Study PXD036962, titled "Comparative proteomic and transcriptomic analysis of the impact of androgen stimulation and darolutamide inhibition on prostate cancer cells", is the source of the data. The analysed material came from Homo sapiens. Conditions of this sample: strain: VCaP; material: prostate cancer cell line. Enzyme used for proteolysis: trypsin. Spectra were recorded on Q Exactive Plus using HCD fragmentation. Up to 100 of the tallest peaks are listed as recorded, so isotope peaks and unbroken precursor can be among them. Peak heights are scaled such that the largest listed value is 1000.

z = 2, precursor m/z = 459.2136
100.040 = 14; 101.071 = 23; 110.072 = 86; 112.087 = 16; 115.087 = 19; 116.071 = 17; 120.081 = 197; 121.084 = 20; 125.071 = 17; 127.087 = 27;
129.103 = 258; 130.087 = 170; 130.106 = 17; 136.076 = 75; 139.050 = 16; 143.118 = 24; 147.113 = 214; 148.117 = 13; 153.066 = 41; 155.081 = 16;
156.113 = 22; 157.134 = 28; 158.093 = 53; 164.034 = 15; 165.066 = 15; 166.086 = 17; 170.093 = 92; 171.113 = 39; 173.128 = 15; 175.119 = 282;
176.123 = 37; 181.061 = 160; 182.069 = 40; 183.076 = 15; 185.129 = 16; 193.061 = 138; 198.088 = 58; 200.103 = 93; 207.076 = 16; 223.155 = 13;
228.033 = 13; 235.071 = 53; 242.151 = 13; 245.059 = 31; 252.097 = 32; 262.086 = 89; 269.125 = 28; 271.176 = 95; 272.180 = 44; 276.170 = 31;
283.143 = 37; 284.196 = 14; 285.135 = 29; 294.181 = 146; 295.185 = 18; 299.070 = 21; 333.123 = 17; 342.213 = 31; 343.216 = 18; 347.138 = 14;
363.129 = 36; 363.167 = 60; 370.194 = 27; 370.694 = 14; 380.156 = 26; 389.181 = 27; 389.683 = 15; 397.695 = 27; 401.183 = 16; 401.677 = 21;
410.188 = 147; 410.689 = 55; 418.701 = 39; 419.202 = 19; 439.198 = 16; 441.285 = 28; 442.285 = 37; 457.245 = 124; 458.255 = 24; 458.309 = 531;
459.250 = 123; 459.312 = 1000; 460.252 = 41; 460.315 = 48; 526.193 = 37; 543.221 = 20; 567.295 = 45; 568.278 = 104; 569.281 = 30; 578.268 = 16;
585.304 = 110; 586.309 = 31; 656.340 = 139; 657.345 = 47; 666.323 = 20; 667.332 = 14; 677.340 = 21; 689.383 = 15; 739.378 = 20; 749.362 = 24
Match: NM(ox)AQYFK, 99%
Theoretical neutral mass: 916.4113 Da | Intensity explained: 33% | Backbone bonds with an ion: 5 of 6 | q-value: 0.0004 | From protein: 1-phosphatidylinositol 4,5-bisphosphate phosphodiesterase gamma-1 (PLCG1, P19174) | Protein positions: 424-430 | Organism: Homo sapiens | Observed mass: 916.413 Da | Order not shown by the fragments: N1-M2
Fragment matches:
* 147.113 = y1
* 294.181 = y2
* 457.245 = y3
* 585.304 = y4
* 656.340 = y5
* 262.086 = b2
* 333.123 = b3
* 129.103 = y1-18
* 130.087 = y1-17
* 276.170 = y2-18
* 567.295 = y4-18
* 568.278 = y4-17
* 739.378 = y6-64
* 198.088 = b2-64
* 245.059 = b2-17
* 269.125 = b3-64
* 347.138 = int(M(ox)AQ)
* 363.167 = int(AQY)
* 439.198 = int(QYF)
* 101.071 = immonium Q
* 120.081 = immonium F
* 136.076 = immonium Y
* 121.084 = immonium F M+1
* 130.106 = y1-18 M+1
* 148.117 = y1 M+1
* 295.185 = y2 M+1
* 569.281 = y4-17 M+1
* 586.309 = y4 M+1
* 657.345 = y5 M+1